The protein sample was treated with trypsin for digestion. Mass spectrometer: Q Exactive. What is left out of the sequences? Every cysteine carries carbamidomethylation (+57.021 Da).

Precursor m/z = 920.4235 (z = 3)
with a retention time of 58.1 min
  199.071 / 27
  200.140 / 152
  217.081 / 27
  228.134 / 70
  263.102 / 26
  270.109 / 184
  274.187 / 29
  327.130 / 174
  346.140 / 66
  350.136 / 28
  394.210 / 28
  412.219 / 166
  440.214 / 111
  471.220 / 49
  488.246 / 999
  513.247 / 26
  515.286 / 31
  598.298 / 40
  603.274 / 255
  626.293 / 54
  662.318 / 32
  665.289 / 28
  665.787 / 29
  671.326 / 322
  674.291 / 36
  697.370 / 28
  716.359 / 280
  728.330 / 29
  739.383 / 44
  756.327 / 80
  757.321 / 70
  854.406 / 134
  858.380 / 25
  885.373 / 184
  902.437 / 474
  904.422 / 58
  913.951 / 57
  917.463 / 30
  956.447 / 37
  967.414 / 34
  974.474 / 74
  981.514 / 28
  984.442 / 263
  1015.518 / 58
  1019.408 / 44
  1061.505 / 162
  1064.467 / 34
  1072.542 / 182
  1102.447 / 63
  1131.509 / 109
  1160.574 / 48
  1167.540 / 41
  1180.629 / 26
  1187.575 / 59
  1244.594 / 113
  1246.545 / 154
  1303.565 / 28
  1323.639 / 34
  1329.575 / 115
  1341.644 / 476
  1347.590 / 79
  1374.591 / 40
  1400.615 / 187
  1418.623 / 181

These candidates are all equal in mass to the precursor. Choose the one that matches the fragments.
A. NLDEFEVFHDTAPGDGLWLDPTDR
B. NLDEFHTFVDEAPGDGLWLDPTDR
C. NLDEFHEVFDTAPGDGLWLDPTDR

Answer: C
Matches (b and y ions) = 16 for A, 15 for B and 19 for C.

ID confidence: 99%
Ion assignments:
mz,ion
488.246,y4
603.274,y5
716.359,y6
902.437,y7
1015.518,y8
1072.542,y9
1187.575,y10
1244.594,y11
1341.644,y12
671.326,y12²⁺
228.134,b2
756.327,b6
885.373,b7
984.442,b8
1131.509,b9
1246.545,b10
1347.590,b11
674.291,b11²⁺
1418.623,b12
471.220,y4-NH3
1323.639,y12-H2O
662.318,y12-H2O²⁺
967.414,b8-NH3
1329.575,b11-H2O
665.289,b11-H2O²⁺
665.787,b11-NH3²⁺
1400.615,b12-H2O
200.140,a2
956.447,a8
199.071,internal DT-H2O
217.081,internal DT
263.102,internal FD
270.109,internal PGD
327.130,internal PGDG
440.214,internal PGDGL
513.247,internal FHEV
626.293,internal PGDGLW